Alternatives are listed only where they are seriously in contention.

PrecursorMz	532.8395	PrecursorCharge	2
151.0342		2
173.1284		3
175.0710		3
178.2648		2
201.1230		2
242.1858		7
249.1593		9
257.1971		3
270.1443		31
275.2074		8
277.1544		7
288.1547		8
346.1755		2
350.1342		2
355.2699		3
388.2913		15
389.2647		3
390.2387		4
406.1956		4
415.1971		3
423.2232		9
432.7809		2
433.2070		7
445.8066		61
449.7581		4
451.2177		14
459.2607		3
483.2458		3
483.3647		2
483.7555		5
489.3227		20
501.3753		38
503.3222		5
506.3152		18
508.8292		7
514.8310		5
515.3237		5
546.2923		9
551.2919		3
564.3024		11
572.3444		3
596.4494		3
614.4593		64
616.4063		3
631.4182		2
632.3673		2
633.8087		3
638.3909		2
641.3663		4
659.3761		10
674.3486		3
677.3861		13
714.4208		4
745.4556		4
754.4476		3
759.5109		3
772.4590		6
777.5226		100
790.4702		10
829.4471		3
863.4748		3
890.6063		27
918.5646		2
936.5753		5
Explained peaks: 275.21 (y2 +KK), 388.29 (y3 +L), 501.38 (y4 +I), 614.46 (y5 +I), 777.52 (y6 +Y), 389.26 (y6²⁺), 890.61 (y7 +L), 445.81 (y7²⁺), 489.32 (y8²⁺ +S), 175.07 (b2 +SS), 288.15 (b3 +L), 451.22 (b4 +Y), 564.30 (b5 +I), 677.39 (b6 +I), 790.47 (b7 +L), 918.56 (b8 +K), 257.20 (y2-H2O), 483.36 (y4-H2O), 270.14 (b3-H2O), 433.21 (b4-H2O), 546.29 (b5-H2O), 659.38 (b6-H2O), 772.46 (b7-H2O), 423.22 (a4), 173.13 (int. SL-CO), 201.12 (int. SL), 242.19 (int. LK), 249.16 (int. LY-CO), 277.15 (int. LY), 355.27 (int. ILK), 390.24 (int. LYI), 503.32 (int. LYII)
Possible identities:
1. SSLYIILKK	very high, 99%
Modifications: none
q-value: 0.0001
Protein: Nuclear pore complex protein Nup205 (NUP205, Q92621)
Taxon: Homo sapiens

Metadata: Organism(s): Homo sapiens. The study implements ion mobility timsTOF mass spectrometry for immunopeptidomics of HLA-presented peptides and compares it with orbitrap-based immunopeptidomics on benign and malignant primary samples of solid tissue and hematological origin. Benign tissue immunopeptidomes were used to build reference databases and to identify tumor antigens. Sample conditions: extract: HLA ligand immunoaffinity purification; method: Orbitrap Fusion Lumos DDA. There was no protease digestion in this experiment. Fragmentation mode: CID.